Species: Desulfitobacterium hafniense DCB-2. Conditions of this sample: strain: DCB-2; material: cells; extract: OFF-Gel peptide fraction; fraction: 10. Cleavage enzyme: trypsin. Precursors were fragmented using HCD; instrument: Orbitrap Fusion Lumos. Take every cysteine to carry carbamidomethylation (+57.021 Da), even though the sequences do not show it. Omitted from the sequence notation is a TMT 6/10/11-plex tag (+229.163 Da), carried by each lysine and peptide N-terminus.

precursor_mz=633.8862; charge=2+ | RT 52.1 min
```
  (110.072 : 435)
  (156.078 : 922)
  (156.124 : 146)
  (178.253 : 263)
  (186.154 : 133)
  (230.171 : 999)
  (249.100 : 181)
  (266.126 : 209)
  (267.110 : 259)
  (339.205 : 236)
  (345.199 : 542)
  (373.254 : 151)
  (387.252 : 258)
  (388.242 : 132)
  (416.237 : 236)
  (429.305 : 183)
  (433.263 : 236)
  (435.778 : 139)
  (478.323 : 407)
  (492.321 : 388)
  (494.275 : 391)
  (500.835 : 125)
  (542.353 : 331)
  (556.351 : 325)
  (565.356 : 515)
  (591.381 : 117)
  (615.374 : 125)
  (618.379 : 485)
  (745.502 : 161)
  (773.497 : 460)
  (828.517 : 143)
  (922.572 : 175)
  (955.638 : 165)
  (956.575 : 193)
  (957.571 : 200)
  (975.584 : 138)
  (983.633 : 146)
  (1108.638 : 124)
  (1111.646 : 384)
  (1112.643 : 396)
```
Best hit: DAKPLQH
P(correct): 0.99
Lower-ranked matches: none found
Molecular formula: C51[13C]8H97N13[15N]2O15 | Theoretical neutral mass: 1265.7498 Da | Protein match: Dihydropteroate synthase DHPS (Dhaf_2792, B8FX97) | Location: 23-29 | Observed mass: 1265.758 Da | Specificity: one end was not made by the enzyme | Order not shown by the fragments: none
Peak identities:
- y1, 156.078
- y4, 494.275
- y6, 922.572
- b1, 345.199
- b2, 416.237
- b3, 773.497
- b4++, 435.778
- b5, 983.633
- b5++, 492.321
- b6++, 556.351
- y2-H2O, 266.126
- y2-NH3, 267.110
- a2, 388.242
- a3, 745.502
- a5, 955.638
- int PLQ, 339.205
- int AK, 429.305
- Imm-H, 110.072
- cleaved tag, 230.171